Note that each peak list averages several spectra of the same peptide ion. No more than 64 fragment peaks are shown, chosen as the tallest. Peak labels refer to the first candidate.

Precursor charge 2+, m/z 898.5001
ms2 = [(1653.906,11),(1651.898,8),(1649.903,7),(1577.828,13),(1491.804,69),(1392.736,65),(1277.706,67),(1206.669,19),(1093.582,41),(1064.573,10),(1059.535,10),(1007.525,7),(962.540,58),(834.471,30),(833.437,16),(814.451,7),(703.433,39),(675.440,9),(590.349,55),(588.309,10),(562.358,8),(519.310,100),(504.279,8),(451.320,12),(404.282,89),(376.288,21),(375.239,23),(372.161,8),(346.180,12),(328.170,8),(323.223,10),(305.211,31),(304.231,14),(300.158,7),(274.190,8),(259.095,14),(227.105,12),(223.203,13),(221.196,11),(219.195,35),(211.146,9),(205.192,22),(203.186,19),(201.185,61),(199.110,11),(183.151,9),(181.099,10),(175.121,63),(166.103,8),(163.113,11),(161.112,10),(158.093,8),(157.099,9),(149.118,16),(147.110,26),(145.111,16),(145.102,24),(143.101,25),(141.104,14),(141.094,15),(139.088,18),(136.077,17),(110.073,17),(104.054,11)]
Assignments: 104.054 immonium M; 158.093 y1-NH3; 175.121 y1; 181.099 internal PT-H2O; 199.110 internal PT; 274.190 y2; 300.158 internal DAI; 305.211 intact tag; 328.170 internal PTF-H2O; 346.180 internal PTF; 375.239 y3; 376.288 a1; 404.282 b1; 504.279 y4; 519.310 b2; 562.358 a3; 588.309 internal PTFIE; 590.349 b3; 675.440 a4; 703.433 b4; 834.471 b5; 962.540 y8; 1093.582 y9; 1206.669 y10; 1277.706 y11; 1392.736 y12
Interpretation: [+304.2054]-VDAIMPTFIETVR - 99%
Chemical formula: C74[13C]7H134N19[15N]O23S
Theoretical neutral mass: 1794.9857 Da
From protein: Esterase YpfH (ypfH, P76561)
Position in protein: 80-92

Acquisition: Sample organism: Escherichia coli. The technique used to fragment the peptides was HCD.